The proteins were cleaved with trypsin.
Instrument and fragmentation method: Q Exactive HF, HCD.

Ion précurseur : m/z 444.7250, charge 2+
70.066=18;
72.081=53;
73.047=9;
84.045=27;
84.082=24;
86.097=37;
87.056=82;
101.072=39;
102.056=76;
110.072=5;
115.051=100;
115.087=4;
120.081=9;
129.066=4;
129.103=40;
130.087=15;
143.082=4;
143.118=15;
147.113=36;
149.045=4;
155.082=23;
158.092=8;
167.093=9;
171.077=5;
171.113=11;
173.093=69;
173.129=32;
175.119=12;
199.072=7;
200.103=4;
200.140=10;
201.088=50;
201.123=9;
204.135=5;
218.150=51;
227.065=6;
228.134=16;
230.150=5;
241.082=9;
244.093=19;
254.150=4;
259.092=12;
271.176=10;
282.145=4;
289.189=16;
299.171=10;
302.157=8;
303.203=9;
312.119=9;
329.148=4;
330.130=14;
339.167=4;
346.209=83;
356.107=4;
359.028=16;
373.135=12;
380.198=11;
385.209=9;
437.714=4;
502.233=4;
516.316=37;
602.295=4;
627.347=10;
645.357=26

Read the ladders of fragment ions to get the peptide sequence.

Converting the precursor at m/z 444.7250 (2+) to neutral mass gives 887.435 Da.

From a start of water plus a proton (19.018), the y ions read from the C-terminal end:
y1 147.113: +128.095 = K
y2 218.150: +71.037 = A
y3 289.189: +71.039 = A
y4 346.209: +57.020 = G
y6 516.316: +170.107 = a gap that fits A + V, or G + L/I (order open)
y7 645.357: +129.041 = E
Gap between the last y ion and the whole peptide (MH+): 243.09 = a gap that fits D + Q, or E + N, or G + W (order open)

b-ion ladder, read starting at the N-terminus, from a single proton (1.007):
b(n) 115.051: +114.044 = a mass that would fit N, or G + G
b(n) 244.093: +129.042 = E
b(n) 373.135: +129.042 = E

Together the steps give (114.044 Da)EE(170.107 Da)GAAK, with each open stretch written as its mass.

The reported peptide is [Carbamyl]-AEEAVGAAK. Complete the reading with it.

Gap 114.044 -> [Carbamyl]-A (114.043)
Gap 170.107 -> AV (170.106)
Peptide mass: 887.435 Da (calculated).

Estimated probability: 85%
What each peak is:
72.08	Imm-V
84.05	Imm-E-H2O
84.08	Imm-K-NH3
87.06	a1
101.07	int GA-CO
102.06	Imm-E
115.05	b1
115.09	int AA-CO
129.07	int GA
129.10	y1-H2O
130.09	y1-NH3
143.08	int AA
143.12	int AV-CO
147.11	y1
171.11	int AV
173.09	int EA-CO
200.10	int GAA
200.14	y2-H2O
201.09	int EA
201.12	y2-NH3
218.15	y2
228.13	int AVG
241.08	int EE-H2O
244.09	b2
259.09	int EE
271.18	y3-H2O
289.19	y3
299.17	int AVGA
312.12	int EEA-H2O
330.13	int EEA
346.21	y4
373.14	b3
516.32	y6
627.35	y7-H2O
645.36	y7